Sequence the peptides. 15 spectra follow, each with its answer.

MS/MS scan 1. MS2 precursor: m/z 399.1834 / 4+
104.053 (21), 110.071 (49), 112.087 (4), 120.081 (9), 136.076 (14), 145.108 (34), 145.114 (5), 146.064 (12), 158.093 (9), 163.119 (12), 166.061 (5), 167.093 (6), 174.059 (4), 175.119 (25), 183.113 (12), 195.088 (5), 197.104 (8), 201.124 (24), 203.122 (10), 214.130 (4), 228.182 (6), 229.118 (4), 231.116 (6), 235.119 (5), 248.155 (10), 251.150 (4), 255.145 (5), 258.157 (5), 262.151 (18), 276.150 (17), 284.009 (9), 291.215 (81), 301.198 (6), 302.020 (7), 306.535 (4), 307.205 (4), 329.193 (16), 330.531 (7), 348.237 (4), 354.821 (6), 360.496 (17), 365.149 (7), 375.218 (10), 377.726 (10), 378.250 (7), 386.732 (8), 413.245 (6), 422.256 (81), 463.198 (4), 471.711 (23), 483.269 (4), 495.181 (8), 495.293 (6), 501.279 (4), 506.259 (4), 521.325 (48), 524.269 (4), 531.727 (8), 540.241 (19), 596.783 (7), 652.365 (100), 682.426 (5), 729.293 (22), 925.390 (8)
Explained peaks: [(175.119, "y1"), (495.181, "y3"), (729.293, "y5"), (365.149, "y5^2+"), (471.711, "y7^2+"), (540.241, "y8^2+"), (360.496, "y8^3+"), (596.783, "y9^2+"), (174.059, "b1"), (158.093, "y1-NH3"), (925.390, "y7-NH3"), (463.198, "y7-NH3^2+"), (531.727, "y8-NH3^2+"), (146.064, "a1"), (104.053, "imm(M)"), (110.071, "imm(H)"), (112.087, "imm(R-NH3)")]
Call: [Acetyl]-MEVIHGRPHC[Carbamidomethyl]C[Carbamidomethyl]R
Match confidence: very high, 99%

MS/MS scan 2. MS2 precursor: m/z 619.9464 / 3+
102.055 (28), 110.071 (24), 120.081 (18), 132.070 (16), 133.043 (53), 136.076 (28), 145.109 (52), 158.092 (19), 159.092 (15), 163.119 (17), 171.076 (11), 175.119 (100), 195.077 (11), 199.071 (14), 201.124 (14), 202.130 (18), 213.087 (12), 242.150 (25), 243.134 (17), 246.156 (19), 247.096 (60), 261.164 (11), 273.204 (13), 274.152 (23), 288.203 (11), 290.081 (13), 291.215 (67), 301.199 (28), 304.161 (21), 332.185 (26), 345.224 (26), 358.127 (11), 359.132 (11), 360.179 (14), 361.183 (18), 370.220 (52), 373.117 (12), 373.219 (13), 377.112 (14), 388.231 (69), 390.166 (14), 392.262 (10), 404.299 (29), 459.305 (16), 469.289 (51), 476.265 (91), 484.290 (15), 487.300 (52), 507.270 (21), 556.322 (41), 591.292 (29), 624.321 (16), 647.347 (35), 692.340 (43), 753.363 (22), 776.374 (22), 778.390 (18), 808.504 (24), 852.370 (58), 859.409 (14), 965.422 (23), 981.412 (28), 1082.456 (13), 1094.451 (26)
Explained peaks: [(175.119, "y1"), (288.203, "y2"), (345.224, "y3"), (476.265, "y4"), (591.292, "y5"), (692.340, "y6"), (852.370, "y7"), (981.412, "y8"), (1082.456, "y9"), (202.130, "b1"), (301.199, "b2"), (388.231, "b3"), (487.300, "b4"), (776.374, "b6"), (158.092, "y1-NH3"), (370.220, "b3-H2O"), (469.289, "b4-H2O"), (859.409, "b7-H2O"), (273.204, "a2"), (459.305, "a4"), (290.081, "C[Carbamidomethyl]E internal"), (377.112, "C[Carbamidomethyl]TD internal"), (102.055, "imm(E)"), (133.043, "imm(C(cam))"), (145.109, "tag ion")]
Call: [iTRAQ4plex]-GVSVC[Carbamidomethyl]ETEC[Carbamidomethyl]TDMGLR
Match confidence: very high, 99%

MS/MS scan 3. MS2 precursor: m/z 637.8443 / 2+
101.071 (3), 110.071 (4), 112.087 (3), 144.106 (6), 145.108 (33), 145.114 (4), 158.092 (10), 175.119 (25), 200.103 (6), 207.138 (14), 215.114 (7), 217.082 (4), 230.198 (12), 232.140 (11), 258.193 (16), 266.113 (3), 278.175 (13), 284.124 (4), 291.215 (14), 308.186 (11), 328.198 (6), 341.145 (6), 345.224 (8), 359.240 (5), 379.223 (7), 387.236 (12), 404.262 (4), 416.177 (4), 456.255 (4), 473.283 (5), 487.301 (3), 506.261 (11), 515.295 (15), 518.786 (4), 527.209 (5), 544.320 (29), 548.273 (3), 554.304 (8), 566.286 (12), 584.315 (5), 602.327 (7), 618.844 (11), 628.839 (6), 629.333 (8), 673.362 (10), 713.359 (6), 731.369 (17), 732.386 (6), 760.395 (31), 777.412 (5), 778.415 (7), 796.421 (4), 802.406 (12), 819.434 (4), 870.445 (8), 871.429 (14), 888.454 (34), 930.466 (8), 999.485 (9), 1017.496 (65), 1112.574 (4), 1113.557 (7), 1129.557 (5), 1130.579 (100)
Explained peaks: [(175.119, "y1"), (232.140, "y2"), (345.224, "y3"), (473.283, "y4"), (544.320, "y5"), (673.362, "y6"), (760.395, "y7"), (888.454, "y8"), (1017.496, "y9"), (258.193, "b1"), (387.236, "b2"), (515.295, "b3"), (602.327, "b4"), (731.369, "b5"), (802.406, "b6"), (930.466, "b7"), (158.092, "y1-NH3"), (215.114, "y2-NH3"), (328.198, "y3-NH3"), (456.255, "y4-NH3"), (870.445, "y8-H2O"), (871.429, "y8-NH3"), (999.485, "y9-H2O"), (584.315, "b4-H2O"), (713.359, "b5-H2O"), (230.198, "a1"), (359.240, "a2"), (487.301, "a3"), (628.839, "prec-H2O^2+"), (629.333, "prec-NH3^2+"), (200.103, "AQ internal"), (217.082, "SE internal"), (416.177, "QSEA internal"), (101.071, "imm(Q)"), (112.087, "imm(R-NH3)"), (145.108, "tag ion")]
Call: [iTRAQ4plex]-LEQSEAQLGR
Match confidence: very high, 99%

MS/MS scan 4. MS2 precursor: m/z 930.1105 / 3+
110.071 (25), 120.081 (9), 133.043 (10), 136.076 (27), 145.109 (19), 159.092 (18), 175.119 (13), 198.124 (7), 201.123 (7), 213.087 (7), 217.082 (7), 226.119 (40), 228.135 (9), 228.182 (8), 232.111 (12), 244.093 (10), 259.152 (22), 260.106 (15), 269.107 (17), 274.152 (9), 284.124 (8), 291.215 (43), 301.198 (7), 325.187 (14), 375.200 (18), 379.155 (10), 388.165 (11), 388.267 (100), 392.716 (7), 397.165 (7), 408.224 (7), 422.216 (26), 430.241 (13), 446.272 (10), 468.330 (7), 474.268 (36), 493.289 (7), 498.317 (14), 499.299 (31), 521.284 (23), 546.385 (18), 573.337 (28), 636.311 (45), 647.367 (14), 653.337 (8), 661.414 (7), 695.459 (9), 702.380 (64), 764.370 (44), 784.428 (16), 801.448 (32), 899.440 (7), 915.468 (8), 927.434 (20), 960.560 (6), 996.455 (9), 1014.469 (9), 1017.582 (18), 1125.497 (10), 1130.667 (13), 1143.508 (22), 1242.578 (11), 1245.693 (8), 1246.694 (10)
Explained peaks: [(291.215, "y1"), (388.267, "y2"), (647.367, "y4"), (784.428, "y5"), (392.716, "y5^2+"), (915.468, "y6"), (259.152, "b1"), (422.216, "b2"), (521.284, "b3"), (636.311, "b4"), (764.370, "b5"), (927.434, "b6"), (1014.469, "b7"), (1143.508, "b8"), (1242.578, "b9"), (498.317, "y3-H2O"), (499.299, "y3-NH3"), (996.455, "b7-H2O"), (1125.497, "b8-H2O"), (493.289, "a3"), (899.440, "a6"), (198.124, "QP-CO internal"), (217.082, "SE internal"), (226.119, "QP internal"), (228.135, "VQ internal"), (232.111, "VC[Carbamidomethyl]-CO internal"), (244.093, "DQ internal"), (260.106, "VC[Carbamidomethyl] internal"), (269.107, "MH internal"), (388.165, "C[Carbamidomethyl]VQ internal"), (397.165, "HMQ internal"), (110.071, "imm(H)"), (133.043, "imm(C(cam))"), (136.076, "imm(Y)"), (145.109, "tag ion")]
Call: [iTRAQ4plex]-NYVDQYSEVC[Carbamidomethyl]VQMLMHMQPK[iTRAQ4plex]
Match confidence: very high, 99%

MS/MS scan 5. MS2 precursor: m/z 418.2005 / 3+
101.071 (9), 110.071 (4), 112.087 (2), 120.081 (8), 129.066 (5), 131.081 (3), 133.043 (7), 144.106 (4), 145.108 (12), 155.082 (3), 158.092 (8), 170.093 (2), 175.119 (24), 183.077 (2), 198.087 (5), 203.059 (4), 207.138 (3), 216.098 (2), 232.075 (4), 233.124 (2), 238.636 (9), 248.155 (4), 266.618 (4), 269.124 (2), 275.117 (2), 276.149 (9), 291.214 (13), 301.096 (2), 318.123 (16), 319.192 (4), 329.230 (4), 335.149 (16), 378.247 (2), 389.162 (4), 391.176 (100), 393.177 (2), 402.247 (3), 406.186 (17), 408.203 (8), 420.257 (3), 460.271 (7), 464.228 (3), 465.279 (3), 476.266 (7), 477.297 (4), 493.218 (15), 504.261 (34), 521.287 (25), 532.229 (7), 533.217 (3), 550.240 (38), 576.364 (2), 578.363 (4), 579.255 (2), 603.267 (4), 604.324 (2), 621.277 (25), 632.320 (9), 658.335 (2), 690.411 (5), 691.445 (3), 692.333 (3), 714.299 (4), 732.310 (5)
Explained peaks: [(175.119, "y1"), (335.149, "y2"), (406.186, "y3"), (493.218, "y4"), (550.240, "y5"), (621.277, "y6"), (276.149, "b1"), (391.176, "b2"), (504.261, "b3"), (632.320, "b4"), (158.092, "y1-NH3"), (318.123, "y2-NH3"), (389.162, "y3-NH3"), (532.229, "y5-H2O"), (533.217, "y5-NH3"), (266.618, "y5-H2O^2+"), (603.267, "y6-H2O"), (732.310, "y7-NH3"), (248.155, "a1"), (476.266, "a3"), (604.324, "a4"), (129.066, "AG internal"), (198.087, "AGS-H2O internal"), (216.098, "AGS internal"), (232.075, "AC[Carbamidomethyl] internal"), (101.071, "imm(Q)"), (112.087, "imm(R-NH3)"), (133.043, "imm(C(cam))"), (145.108, "tag ion")]
Call: [iTRAQ4plex]-MDIQAGSAC[Carbamidomethyl]R
Match confidence: very high, 99%

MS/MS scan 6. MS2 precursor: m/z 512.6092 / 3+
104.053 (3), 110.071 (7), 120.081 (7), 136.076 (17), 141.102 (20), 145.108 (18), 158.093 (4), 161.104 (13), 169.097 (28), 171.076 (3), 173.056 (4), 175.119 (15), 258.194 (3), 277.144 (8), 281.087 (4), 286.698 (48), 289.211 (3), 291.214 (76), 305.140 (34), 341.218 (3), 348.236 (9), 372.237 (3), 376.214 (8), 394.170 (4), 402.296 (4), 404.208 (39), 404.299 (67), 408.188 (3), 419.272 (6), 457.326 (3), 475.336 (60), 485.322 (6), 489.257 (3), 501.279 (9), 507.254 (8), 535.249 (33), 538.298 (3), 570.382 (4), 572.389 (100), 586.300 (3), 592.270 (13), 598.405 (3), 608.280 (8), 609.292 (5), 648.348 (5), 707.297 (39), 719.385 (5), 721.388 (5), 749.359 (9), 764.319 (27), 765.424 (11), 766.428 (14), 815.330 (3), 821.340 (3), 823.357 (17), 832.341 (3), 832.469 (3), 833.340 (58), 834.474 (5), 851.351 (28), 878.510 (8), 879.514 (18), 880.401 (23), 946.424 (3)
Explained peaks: [(291.214, "y1"), (404.299, "y2"), (475.336, "y3"), (572.389, "y4"), (286.698, "y4^2+"), (305.140, "b1"), (404.208, "b2"), (535.249, "b3"), (592.270, "b4"), (707.297, "b5"), (764.319, "b6"), (851.351, "b7"), (457.326, "y3-H2O"), (833.340, "b7-H2O"), (946.424, "b8-H2O"), (277.144, "a1"), (376.214, "a2"), (507.254, "a3"), (823.357, "a7"), (141.102, "PA-CO internal"), (169.097, "PA internal"), (173.056, "GD internal"), (104.053, "imm(M)"), (145.108, "tag ion")]
Call: [iTRAQ4plex]-C[Carbamidomethyl]VMGDGSIPAIK[iTRAQ4plex]
Match confidence: very high, 99%

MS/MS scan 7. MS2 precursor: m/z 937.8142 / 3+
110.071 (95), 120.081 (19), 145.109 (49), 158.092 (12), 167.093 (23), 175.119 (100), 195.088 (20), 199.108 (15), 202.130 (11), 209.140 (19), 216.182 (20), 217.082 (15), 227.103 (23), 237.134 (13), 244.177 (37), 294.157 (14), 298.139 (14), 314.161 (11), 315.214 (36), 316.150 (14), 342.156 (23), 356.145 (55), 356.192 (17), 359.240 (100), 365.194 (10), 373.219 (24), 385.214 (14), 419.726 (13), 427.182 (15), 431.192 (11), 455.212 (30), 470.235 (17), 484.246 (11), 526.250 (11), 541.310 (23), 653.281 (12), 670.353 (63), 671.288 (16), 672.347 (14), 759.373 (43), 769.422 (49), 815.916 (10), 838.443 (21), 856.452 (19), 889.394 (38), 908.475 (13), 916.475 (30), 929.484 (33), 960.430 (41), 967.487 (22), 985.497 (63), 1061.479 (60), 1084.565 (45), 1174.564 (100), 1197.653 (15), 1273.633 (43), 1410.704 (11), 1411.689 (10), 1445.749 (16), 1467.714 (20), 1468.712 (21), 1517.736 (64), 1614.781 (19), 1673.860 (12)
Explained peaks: [(175.119, "y1"), (373.219, "y3"), (672.347, "y6"), (889.394, "y8"), (960.430, "y9"), (1061.479, "y10"), (1174.564, "y11"), (1273.633, "y12"), (1467.714, "y14"), (1614.781, "y15"), (244.177, "b1"), (315.214, "b2"), (541.310, "b4"), (670.353, "b5"), (769.422, "b6"), (856.452, "b7"), (985.497, "b8"), (1084.565, "b9"), (1197.653, "b10"), (158.092, "y1-NH3"), (356.192, "y3-NH3"), (470.235, "y4-NH3"), (838.443, "b7-H2O"), (967.487, "b8-H2O"), (216.182, "a1"), (167.093, "GH-CO internal"), (195.088, "GH internal"), (199.108, "PT internal"), (209.140, "HV-CO internal"), (217.082, "SE internal"), (227.103, "PE internal"), (237.134, "HV internal"), (294.157, "GHV internal"), (298.139, "APE internal"), (316.150, "EVS internal"), (342.156, "FGH internal"), (356.145, "PEE internal"), (427.182, "APEE internal"), (455.212, "PEEV internal"), (671.288, "PEEVSE internal"), (110.071, "imm(H)"), (120.081, "imm(F)"), (145.109, "tag ion"), (1468.712, "y14 isotope")]
Call: [iTRAQ4plex]-VAPEEVSEVIFGHVLTAGC[Carbamidomethyl]GQNPTR
Match confidence: very high, 99%

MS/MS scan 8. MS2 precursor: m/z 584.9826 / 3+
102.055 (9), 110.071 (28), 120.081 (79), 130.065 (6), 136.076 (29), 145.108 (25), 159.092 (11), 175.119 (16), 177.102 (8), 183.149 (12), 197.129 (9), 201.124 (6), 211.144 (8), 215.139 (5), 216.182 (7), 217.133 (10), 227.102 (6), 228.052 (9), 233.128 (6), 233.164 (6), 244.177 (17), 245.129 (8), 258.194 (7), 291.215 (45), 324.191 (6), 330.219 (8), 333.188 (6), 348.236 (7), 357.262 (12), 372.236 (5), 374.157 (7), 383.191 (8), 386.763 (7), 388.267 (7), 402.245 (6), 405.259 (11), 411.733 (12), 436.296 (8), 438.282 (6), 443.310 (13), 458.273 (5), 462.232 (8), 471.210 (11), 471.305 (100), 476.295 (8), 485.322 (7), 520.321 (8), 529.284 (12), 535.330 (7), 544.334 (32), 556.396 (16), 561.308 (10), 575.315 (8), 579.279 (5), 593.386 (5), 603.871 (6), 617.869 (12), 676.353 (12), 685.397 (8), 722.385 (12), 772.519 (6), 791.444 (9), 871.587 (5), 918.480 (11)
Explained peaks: [(175.119, "y1"), (333.188, "y3"), (462.232, "y4"), (575.315, "y5"), (722.385, "y6"), (529.284, "b3"), (676.353, "b4"), (918.480, "b6"), (102.055, "imm(E)"), (120.081, "imm(F)"), (145.108, "tag ion")]
Call: [iTRAQ4plex]-QQQFLEIFLEGTR
Match confidence: very high, 99%

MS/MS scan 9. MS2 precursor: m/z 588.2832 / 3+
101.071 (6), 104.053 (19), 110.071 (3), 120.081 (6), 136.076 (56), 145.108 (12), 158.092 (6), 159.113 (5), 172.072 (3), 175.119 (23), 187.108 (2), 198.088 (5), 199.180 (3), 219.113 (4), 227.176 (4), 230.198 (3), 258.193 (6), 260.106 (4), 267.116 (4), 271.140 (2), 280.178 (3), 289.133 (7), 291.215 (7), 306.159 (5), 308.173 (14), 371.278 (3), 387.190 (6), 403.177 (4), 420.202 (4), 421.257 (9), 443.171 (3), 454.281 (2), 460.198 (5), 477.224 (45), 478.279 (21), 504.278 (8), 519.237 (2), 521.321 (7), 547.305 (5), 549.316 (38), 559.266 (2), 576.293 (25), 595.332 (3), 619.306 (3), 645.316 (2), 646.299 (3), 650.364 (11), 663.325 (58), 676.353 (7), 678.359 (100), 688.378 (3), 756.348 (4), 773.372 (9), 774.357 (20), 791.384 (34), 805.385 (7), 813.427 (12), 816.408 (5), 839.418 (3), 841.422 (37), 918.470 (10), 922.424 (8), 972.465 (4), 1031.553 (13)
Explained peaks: [(175.119, "y1"), (306.159, "y2"), (420.202, "y3"), (477.224, "y4"), (576.293, "y5"), (663.325, "y6"), (791.384, "y7"), (922.424, "y8"), (308.173, "b1"), (421.257, "b2"), (478.279, "b3"), (549.316, "b4"), (678.359, "b5"), (841.422, "b6"), (972.465, "b7"), (158.092, "y1-NH3"), (289.133, "y2-NH3"), (403.177, "y3-NH3"), (460.198, "y4-NH3"), (559.266, "y5-NH3"), (645.316, "y6-H2O"), (646.299, "y6-NH3"), (773.372, "y7-H2O"), (774.357, "y7-NH3"), (387.190, "y7-H2O^2+"), (280.178, "a1"), (521.321, "a4"), (650.364, "a5"), (813.427, "a6"), (159.113, "SV-CO internal"), (172.072, "GN internal"), (187.108, "SV internal"), (260.106, "MQ internal"), (271.140, "VGN internal"), (101.071, "imm(Q)"), (104.053, "imm(M)"), (136.076, "imm(Y)"), (145.108, "tag ion")]
Call: [iTRAQ4plex]-YLGAEYMQSVGNMR
Match confidence: very high, 99%

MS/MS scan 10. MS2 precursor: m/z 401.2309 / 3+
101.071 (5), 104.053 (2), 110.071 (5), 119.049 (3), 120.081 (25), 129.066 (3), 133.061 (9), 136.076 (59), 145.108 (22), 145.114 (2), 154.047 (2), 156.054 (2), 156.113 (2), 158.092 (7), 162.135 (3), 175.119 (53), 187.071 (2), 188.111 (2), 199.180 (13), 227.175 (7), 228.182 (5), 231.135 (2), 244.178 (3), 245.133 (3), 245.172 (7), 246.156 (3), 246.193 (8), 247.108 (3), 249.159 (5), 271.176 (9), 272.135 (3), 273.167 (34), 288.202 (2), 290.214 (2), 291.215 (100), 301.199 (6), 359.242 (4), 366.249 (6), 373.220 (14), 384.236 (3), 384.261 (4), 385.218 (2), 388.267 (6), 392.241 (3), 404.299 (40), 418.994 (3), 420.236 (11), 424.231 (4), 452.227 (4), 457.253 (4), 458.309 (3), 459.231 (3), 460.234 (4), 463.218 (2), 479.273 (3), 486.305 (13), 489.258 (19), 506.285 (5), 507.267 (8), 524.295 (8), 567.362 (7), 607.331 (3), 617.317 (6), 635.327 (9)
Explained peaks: [(291.215, "y1"), (404.299, "y2"), (567.362, "y3"), (273.167, "b1"), (420.236, "b2"), (507.267, "b3"), (635.327, "b4"), (489.258, "b3-H2O"), (617.317, "b4-H2O"), (245.172, "a1"), (392.241, "a2"), (479.273, "a3"), (607.331, "a4"), (101.071, "imm(Q)"), (120.081, "imm(F)"), (136.076, "imm(Y)"), (145.108, "tag ion")]
Call: [iTRAQ4plex]-QFSQYIK[iTRAQ4plex]
Match confidence: very high, 98%

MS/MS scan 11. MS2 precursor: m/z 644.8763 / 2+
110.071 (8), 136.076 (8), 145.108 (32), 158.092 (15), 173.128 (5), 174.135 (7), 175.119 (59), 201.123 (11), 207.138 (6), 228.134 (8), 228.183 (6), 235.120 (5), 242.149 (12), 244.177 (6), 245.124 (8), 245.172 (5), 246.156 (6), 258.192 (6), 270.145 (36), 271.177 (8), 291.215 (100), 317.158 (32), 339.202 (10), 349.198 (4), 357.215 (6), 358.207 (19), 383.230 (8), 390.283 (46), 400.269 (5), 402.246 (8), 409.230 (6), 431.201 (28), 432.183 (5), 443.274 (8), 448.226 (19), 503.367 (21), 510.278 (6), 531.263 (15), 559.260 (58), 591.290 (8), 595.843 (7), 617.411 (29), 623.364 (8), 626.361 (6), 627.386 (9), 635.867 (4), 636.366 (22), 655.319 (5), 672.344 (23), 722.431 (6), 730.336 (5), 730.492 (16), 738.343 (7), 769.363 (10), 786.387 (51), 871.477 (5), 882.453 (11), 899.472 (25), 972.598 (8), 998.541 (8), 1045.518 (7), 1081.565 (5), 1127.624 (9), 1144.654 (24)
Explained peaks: [(291.215, "y1"), (390.283, "y2"), (503.367, "y3"), (617.411, "y4"), (730.492, "y5"), (972.598, "y7"), (317.158, "b2"), (431.201, "b3"), (559.260, "b4"), (672.344, "b5"), (786.387, "b6"), (899.472, "b7"), (998.541, "b8"), (655.319, "b5-NH3"), (769.363, "b6-NH3"), (882.453, "b7-NH3"), (174.135, "a1"), (531.263, "a4"), (871.477, "a7"), (635.867, "prec-H2O^2+"), (636.366, "prec-NH3^2+"), (228.134, "LN internal"), (242.149, "QL internal"), (145.108, "tag ion")]
Call: [iTRAQ4plex]-GDNQLNLVK[iTRAQ4plex]
Match confidence: very high, 99%

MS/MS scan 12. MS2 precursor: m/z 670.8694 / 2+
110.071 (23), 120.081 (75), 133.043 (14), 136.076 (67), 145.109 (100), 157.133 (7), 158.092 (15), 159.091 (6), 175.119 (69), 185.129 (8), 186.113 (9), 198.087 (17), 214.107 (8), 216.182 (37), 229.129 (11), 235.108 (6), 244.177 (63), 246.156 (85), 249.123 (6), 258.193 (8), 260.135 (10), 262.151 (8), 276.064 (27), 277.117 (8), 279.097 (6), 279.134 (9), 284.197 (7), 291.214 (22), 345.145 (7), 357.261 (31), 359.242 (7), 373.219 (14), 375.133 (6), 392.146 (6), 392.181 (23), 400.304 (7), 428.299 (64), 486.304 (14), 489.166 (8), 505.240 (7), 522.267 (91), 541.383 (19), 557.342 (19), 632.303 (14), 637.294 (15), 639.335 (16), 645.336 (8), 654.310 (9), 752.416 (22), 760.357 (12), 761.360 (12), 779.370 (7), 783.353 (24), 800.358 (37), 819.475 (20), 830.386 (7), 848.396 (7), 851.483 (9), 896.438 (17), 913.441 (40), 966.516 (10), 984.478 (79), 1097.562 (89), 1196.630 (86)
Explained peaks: [(175.119, "y1"), (246.156, "y2"), (522.267, "y4"), (637.294, "y5"), (800.358, "y6"), (913.441, "y7"), (984.478, "y8"), (1097.562, "y9"), (244.177, "b1"), (357.261, "b2"), (428.299, "b3"), (541.383, "b4"), (819.475, "b6"), (158.092, "y1-NH3"), (229.129, "y2-NH3"), (505.240, "y4-NH3"), (216.182, "a1"), (400.304, "a3"), (157.133, "IA-CO internal"), (185.129, "IA internal"), (249.123, "FE-CO internal"), (277.117, "FE internal"), (279.097, "YD internal"), (392.146, "DFE internal"), (392.181, "LYD internal"), (120.081, "imm(F)"), (136.076, "imm(Y)"), (145.109, "tag ion")]
Call: [iTRAQ4plex]-VIALYDFEAR
Match confidence: very high, 99%

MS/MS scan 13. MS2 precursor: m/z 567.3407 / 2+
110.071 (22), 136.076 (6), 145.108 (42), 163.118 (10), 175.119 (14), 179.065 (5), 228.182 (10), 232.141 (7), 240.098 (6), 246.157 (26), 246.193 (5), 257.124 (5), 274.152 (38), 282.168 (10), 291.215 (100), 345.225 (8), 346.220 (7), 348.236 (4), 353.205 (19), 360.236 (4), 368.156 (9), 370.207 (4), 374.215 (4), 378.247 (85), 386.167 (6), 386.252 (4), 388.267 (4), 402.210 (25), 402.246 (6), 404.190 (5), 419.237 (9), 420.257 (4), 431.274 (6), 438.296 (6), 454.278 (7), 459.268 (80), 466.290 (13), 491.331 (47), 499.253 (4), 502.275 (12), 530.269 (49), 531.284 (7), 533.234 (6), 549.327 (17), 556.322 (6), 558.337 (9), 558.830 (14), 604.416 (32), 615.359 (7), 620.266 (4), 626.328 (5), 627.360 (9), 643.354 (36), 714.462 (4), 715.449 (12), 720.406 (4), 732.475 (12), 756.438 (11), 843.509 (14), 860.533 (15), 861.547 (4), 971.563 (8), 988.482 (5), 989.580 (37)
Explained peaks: [(291.215, "y1"), (378.247, "y2"), (491.331, "y3"), (604.416, "y4"), (732.475, "y5"), (860.533, "y6"), (274.152, "b1"), (402.210, "b2"), (530.269, "b3"), (643.354, "b4"), (756.438, "b5"), (360.236, "y2-H2O"), (714.462, "y5-H2O"), (715.449, "y5-NH3"), (843.509, "y6-NH3"), (626.328, "b4-NH3"), (246.157, "a1"), (374.215, "a2"), (502.275, "a3"), (615.359, "a4"), (558.337, "prec-H2O^2+"), (558.830, "prec-NH3^2+"), (257.124, "QQ internal"), (370.207, "QQL internal"), (145.108, "tag ion")]
Call: [iTRAQ4plex]-EQQLISK[iTRAQ4plex]
Match confidence: very high, 99%

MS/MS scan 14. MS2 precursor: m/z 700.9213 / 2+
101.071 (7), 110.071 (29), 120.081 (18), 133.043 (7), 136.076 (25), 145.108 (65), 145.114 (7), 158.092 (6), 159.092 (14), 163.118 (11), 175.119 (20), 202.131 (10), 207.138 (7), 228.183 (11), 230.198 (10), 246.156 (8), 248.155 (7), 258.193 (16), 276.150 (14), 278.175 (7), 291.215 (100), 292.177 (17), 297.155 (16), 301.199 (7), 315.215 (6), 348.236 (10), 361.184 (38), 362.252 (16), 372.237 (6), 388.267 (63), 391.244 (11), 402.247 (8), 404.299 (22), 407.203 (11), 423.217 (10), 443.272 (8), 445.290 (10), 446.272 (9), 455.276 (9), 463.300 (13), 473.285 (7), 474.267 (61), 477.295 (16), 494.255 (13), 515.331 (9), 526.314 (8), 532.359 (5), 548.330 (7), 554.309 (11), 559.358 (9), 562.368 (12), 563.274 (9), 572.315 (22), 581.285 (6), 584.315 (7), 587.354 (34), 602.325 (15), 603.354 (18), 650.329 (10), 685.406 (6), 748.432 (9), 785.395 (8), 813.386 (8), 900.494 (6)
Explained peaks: [(291.215, "y1"), (388.267, "y2"), (258.193, "b1"), (443.272, "b3"), (572.315, "b4"), (685.406, "b5"), (900.494, "b7"), (554.309, "b4-H2O"), (230.198, "a1"), (101.071, "imm(Q)"), (145.108, "tag ion")]
Call: [iTRAQ4plex]-LANELSQLPK[iTRAQ4plex]
Match confidence: very high, 99%

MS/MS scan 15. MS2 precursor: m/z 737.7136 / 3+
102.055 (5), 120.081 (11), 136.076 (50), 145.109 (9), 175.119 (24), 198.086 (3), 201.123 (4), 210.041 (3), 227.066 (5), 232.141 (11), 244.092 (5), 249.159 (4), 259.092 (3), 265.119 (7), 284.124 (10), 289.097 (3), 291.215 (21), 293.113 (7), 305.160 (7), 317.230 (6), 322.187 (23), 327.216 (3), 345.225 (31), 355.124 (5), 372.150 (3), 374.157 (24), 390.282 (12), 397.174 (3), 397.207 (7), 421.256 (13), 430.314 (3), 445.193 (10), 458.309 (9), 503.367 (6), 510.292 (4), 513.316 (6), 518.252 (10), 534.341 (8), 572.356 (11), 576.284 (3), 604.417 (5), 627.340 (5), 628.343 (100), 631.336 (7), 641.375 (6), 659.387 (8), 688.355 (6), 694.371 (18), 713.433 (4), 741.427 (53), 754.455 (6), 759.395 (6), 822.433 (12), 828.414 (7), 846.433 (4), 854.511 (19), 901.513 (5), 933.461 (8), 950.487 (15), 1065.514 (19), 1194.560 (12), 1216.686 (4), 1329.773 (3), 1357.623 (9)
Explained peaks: [(175.119, "y1"), (322.187, "y2"), (421.256, "y3"), (534.341, "y4"), (694.371, "y5"), (822.433, "y6"), (950.487, "y7"), (1065.514, "y8"), (1194.560, "y9"), (1357.623, "y10"), (232.141, "b1"), (345.225, "b2"), (513.316, "b4"), (628.343, "b5"), (741.427, "b6"), (854.511, "b7"), (305.160, "y2-NH3"), (933.461, "y7-NH3"), (327.216, "b2-H2O"), (317.230, "a2"), (713.433, "a6"), (244.092, "DQ internal"), (265.119, "YE-CO internal"), (284.124, "PAD internal"), (289.097, "QC[Carbamidomethyl] internal"), (293.113, "YE internal"), (372.150, "DQQ internal"), (397.207, "LPAD internal"), (510.292, "PADIL internal"), (102.055, "imm(E)"), (120.081, "imm(F)"), (136.076, "imm(Y)"), (145.109, "tag ion")]
Call: [iTRAQ4plex]-SLPADILYEDQQC[Carbamidomethyl]LVFR
Match confidence: very high, 99%

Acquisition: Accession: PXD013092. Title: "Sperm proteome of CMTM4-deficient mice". Sample source (organism): Mus musculus. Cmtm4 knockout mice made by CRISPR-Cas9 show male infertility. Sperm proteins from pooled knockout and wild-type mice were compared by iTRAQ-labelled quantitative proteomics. Sample details: material: sperm; itraq mix: Cmtm4 knockout and wild type. Cleaved with trypsin. The measurements were made on Q Exactive.